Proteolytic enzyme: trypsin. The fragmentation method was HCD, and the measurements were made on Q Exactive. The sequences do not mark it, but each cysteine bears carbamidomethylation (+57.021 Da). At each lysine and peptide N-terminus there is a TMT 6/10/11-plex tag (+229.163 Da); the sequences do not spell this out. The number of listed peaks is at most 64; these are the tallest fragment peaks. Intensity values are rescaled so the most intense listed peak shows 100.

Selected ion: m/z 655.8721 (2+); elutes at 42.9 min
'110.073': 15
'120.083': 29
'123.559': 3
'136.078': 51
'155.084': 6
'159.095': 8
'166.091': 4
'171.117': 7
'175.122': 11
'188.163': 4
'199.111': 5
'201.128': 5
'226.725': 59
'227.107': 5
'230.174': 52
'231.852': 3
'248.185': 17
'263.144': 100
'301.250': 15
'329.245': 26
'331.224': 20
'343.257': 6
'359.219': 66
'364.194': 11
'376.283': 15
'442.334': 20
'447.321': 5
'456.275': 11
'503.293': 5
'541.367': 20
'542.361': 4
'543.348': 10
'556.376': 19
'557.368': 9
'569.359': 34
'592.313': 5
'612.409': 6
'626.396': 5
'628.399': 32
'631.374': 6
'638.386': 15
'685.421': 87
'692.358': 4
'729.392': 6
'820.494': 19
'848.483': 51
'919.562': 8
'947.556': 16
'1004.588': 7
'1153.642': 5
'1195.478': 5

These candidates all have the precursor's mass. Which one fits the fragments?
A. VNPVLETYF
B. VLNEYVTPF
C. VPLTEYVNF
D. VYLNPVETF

B, peptide VLNEYVTPF. b and y ion matches: 2 for A, 9 for B, 2 for C and 3 for D.

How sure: 0.99
Assigned peaks: [(120.083, "Imm-F"), (136.078, "Imm-Y"), (166.091, "y_1"), (171.117, "int. TP-28"), (199.111, "int. TP"), (201.128, "int. VT"), (230.174, "whole tag"), (263.144, "y_2"), (301.250, "a_1"), (329.245, "b_1"), (364.194, "y_3"), (442.334, "b_2"), (556.376, "b_3"), (685.421, "b_4"), (820.494, "a_5"), (848.483, "b_5"), (919.562, "a_6"), (947.556, "b_6")]